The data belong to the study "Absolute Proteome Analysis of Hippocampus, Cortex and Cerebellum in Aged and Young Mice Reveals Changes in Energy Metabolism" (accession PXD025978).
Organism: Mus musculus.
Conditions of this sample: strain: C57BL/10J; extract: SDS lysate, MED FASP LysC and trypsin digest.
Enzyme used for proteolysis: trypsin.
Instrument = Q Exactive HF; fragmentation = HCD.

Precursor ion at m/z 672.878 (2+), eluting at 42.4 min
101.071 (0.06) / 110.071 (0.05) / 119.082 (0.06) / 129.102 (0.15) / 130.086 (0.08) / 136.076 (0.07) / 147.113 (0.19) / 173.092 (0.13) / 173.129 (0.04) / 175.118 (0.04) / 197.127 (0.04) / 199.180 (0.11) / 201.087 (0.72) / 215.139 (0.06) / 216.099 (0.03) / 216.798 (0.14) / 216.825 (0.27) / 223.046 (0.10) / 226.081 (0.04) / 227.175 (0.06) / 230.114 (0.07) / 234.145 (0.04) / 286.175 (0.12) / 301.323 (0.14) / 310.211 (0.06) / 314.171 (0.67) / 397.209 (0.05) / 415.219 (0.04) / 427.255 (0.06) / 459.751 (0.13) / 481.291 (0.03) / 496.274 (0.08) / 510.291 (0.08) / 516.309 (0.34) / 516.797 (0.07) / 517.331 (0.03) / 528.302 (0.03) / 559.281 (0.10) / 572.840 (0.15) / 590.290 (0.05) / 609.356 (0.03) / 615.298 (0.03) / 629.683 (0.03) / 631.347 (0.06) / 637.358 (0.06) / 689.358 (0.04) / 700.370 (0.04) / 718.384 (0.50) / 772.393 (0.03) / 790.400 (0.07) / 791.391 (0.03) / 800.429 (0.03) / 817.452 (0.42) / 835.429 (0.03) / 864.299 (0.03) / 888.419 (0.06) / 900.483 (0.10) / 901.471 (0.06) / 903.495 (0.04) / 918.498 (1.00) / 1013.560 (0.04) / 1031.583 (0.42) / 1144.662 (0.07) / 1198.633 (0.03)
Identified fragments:
147.113 → y1
631.347 → y6
718.384 → y7
817.452 → y8
918.498 → y9
459.751 → y9(2+)
1031.583 → y10
1144.662 → y11
572.840 → y11(2+)
637.358 → y12(2+)
201.087 → b2
314.171 → b3
427.255 → b4
528.302 → b5
1198.633 → b12
129.102 → y1-H2O
130.086 → y1-NH3
700.370 → y7-H2O
800.429 → y8-NH3
900.483 → y9-H2O
901.471 → y9-NH3
510.291 → b5-H2O
609.356 → b6-H2O
173.092 → a2
286.175 → a3
197.127 → internal IT-H2O
199.180 → internal II-CO
215.139 → internal IT
227.175 → internal II
Best match: AEIITVSDGRGVK
Posterior probability: 99%
Could also be: none
Modifications: none
Theoretical neutral mass: 1343.7409 Da
Share of listed intensity explained: 70%
Source protein: Vacuolar protein-sorting-associated protein 25 (Vps25, Q9CQ80)
Protein positions: 162-174
Species: Mus musculus
Neutral mass: 1343.741 Da